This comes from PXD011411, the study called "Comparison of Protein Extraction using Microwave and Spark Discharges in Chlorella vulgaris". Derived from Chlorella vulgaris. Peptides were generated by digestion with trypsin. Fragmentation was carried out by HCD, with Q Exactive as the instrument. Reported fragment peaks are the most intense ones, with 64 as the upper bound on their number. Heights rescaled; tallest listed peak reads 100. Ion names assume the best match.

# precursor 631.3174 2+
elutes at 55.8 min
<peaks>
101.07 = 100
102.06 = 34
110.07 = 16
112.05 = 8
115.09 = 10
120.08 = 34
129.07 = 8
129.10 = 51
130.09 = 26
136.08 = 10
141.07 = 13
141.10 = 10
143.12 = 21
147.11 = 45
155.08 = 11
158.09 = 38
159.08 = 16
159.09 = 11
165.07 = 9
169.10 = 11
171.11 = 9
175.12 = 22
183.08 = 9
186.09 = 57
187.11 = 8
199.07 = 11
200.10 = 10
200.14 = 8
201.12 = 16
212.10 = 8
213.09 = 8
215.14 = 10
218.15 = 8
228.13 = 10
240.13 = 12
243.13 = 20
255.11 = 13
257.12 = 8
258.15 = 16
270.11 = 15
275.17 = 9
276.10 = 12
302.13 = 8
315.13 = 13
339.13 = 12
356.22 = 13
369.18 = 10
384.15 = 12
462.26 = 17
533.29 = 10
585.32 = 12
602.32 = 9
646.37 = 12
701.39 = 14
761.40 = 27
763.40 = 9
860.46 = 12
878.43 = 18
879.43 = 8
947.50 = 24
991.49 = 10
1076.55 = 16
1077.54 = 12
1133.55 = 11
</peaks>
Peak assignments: y(1) +K at 147.11 | y(4) +SVE at 462.26 | y(5) +A at 533.29 | y(6) +L at 646.37 | y(7) +D at 761.40 | y(8) +V at 860.46 | y(9) +S at 947.50 | y(10) +E at 1076.55 | y(11) +G at 1133.55 | b(1) +(cam)-A at 129.07 | b(2) +G at 186.09 | b(3) +E at 315.13 | y(1)-H2O at 129.10 | y(1)-NH3 at 130.09 | y(2)-H2O at 258.15 | b(4)-H2O at 384.15 | a(1) at 101.07 | a(2) at 158.09 | int. AS-H2O at 141.07 | int. AS at 159.08 | int. SV-H2O at 169.10 | int. SV at 187.11 | int. SVD at 302.13 | imm. E at 102.06
Sequences that fit:
#1 (cam)-AGESVDLASVEK (confidence 85%)
Modified residues: carbamidomethylation on the N-terminus
Molecular formula: C52H88N14O22
Precursor error: +0.4 ppm
Explained intensity: 55%
Backbone bonds with an ion: 9 of 11
Species: Chlorella vulgaris
Observed mass: 1260.620 Da
Order not shown by the fragments: S9-E11